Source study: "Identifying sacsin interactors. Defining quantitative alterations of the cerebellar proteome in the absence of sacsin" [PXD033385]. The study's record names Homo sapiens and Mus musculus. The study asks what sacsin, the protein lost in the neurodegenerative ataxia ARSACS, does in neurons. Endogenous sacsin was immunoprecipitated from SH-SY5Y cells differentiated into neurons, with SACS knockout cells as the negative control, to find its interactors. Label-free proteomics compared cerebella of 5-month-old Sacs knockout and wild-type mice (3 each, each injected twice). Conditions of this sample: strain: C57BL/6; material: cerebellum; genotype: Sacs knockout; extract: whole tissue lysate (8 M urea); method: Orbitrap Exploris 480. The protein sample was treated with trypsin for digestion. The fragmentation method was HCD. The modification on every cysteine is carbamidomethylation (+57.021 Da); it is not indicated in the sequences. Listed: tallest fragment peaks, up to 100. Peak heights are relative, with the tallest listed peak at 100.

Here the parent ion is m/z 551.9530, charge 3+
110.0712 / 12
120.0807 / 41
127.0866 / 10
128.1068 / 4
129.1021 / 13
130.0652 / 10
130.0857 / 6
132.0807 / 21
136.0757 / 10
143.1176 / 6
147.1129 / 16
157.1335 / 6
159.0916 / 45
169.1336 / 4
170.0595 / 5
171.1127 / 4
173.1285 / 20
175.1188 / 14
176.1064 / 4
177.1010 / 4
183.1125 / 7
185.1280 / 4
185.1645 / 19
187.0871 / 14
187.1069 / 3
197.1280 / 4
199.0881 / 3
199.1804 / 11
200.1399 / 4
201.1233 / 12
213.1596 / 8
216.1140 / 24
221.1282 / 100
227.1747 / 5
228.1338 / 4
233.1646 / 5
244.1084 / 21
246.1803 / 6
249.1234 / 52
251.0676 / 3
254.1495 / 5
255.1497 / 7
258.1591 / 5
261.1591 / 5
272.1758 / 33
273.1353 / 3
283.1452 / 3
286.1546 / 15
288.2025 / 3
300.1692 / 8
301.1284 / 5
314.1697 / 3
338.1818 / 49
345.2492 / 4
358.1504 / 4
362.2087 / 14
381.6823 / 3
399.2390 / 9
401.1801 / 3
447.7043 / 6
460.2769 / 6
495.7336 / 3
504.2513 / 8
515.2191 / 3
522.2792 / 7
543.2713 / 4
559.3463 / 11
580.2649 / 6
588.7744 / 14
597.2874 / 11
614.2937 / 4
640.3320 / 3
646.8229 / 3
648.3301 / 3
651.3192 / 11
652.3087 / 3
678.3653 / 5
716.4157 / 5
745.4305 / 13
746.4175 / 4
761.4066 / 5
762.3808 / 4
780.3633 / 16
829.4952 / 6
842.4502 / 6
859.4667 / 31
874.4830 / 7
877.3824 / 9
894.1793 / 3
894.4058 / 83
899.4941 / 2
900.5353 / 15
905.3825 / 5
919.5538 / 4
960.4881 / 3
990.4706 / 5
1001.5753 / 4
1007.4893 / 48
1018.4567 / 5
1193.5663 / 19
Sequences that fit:
- TFLVWINEED[Dehydrated]HLR - 75%
- TFLVWINEE[Dehydrated]DHLR - 5%
- TFLVWINE[Dehydrated]EDHLR - 5%
The fragments leave the site open.
Protein's organism: Mus musculus | Precursor neutral mass: 1652.837 Da
Fragment annotation, taking the likeliest candidate:
221.1282  a2+
894.4058  y7+
249.1234  b2+
1007.4893  y8+
159.0916  W immonium
120.0807  F immonium
272.1758  int(WI-CO)
1193.5663  y9+
185.1645  int(LV-CO)
780.3633  y6+
286.1546  int(VW)
588.7744  y9-NH3++
175.1188  y1+
362.2087  b3+
110.0712  H immonium
597.2874  y9++
651.3192  y5+
877.3824  y7-NH3+
399.2390  int(LVW)
213.1596  int(LV)
504.2513  y8++
300.1692  int(WI)
874.4830  b7+
522.2792  y4+
447.7043  y7++
258.1591  int(VW-CO)
261.1591  int(FL)
990.4706  y8-NH3+
233.1646  int(FL-CO)
200.1399  int(IN-CO)
228.1338  int(IN)
381.6823  y6-H2O++
288.2025  y2+
646.8229  y10++
495.7336  y8-NH3++